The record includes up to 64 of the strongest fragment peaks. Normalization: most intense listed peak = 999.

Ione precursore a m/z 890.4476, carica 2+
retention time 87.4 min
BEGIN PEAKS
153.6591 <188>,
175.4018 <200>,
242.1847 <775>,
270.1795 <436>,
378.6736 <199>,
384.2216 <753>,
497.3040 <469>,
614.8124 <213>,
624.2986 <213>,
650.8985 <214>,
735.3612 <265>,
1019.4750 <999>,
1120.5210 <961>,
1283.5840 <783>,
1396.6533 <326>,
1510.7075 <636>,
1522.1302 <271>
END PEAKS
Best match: (+57.02)-VLNLYTPVNEFEER
How sure: 30%
Competing matches: anything else, 70%
Neutral mass: 1778.881 Da
Labelled peaks:
1019.4750: y8
1120.5210: y9
1283.5840: y10
242.1847: a2
384.2216: b3
1510.7075: y12
497.3040: b4
270.1795: b2
1396.6533: y11

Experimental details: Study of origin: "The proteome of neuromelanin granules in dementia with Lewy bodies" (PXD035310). Organism of origin: Homo sapiens. Digested with trypsin. Note that the data were acquired on Orbitrap Fusion Lumos with HCD fragmentation.